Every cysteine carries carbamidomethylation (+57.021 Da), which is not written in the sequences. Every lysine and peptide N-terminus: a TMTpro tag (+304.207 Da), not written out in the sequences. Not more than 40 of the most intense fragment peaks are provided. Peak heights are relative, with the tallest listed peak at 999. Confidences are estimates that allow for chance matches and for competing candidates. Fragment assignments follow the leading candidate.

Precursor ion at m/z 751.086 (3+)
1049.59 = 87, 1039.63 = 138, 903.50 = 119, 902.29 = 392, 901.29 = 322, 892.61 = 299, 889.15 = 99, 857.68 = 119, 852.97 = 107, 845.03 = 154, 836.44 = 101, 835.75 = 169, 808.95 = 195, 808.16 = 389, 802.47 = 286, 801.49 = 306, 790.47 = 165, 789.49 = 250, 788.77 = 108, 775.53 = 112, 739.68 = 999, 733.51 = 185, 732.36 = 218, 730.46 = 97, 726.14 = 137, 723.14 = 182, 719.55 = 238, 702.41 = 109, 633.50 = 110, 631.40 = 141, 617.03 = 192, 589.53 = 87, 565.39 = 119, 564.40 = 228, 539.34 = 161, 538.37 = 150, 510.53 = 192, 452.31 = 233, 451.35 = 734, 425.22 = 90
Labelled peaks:
451.35 y1 +K
564.40 y2 +L
789.49 y5 +GPA
589.53 y9(2+)
726.14 y12(2+) +TGD
775.53 y13(2+) +V
631.40 b3 +QVV
702.41 b4 +A
801.49 b5 +V
617.03 b10(2+)
901.29 b16(2+)
732.36 y4 or b12(2+)
452.31 y1 iso1
790.47 y5 iso1
Proposed peptide: QVVAVTGDGTN[+0.9840]DGPALK
Estimated confidence: 65%
Alternative assignments: nothing close
Observed mass: 2250.236 Da

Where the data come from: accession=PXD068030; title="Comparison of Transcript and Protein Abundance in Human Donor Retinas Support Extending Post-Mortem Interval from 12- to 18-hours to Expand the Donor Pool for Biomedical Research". The sample material stems from Homo sapiens. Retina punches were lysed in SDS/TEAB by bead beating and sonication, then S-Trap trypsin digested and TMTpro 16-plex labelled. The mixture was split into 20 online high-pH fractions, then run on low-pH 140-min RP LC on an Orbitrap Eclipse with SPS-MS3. Conditions of this sample: material: retina (macular punch inferior to fovea); mixed in multiplex: post-mortem interval 12 h and 18 h, 7 donors; fraction: high pH fraction 22% acetonitrile. The sample was digested using trypsin. The spectra come from Orbitrap Eclipse, and fragmentation was by CID. MS2 resolution: low (0.5 m/z tolerance).